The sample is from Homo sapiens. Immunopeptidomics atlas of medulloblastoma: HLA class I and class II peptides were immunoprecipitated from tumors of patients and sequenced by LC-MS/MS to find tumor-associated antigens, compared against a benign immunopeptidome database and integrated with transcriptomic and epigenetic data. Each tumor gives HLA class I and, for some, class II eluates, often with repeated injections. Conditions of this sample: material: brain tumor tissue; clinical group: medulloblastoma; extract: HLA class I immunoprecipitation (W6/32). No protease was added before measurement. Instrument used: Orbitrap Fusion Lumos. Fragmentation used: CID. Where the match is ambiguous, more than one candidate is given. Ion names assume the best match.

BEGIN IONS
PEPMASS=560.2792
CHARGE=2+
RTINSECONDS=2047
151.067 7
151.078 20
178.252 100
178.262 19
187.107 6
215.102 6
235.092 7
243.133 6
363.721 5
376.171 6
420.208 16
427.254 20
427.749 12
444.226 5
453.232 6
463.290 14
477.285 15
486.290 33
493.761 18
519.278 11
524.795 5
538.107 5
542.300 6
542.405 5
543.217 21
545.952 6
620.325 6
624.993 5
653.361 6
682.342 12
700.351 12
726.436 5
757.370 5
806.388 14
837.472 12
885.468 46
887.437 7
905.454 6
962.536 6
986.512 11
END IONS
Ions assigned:
- 235.092: y(2)
- 420.208: y(4)
- 519.278: y(5)
- 620.325: y(6)
- 806.388: y(8)
- 905.454: y(9)
- 453.232: y(9)++
- 215.102: b(2)
- 700.351: b(7)
- 757.370: b(8)
- 885.468: b(9)
- 986.512: b(10)
- 493.761: b(10)++
- 887.437: y(9)-H2O
- 444.226: y(9)-H2O++
- 682.342: b(7)-H2O
- 187.107: a(2)
Peptide matches:
* DVVGETVGKTD, 99%
Precursor mass error: -1.5 ppm | Backbone bonds with an ion: 8 of 10 | From protein: Microtubule-associated protein 4 (MAP4, P27816) | Location: 36-46 | Neutral mass: 1118.544 Da | Order not shown by the fragments: D1-V2, G4-E5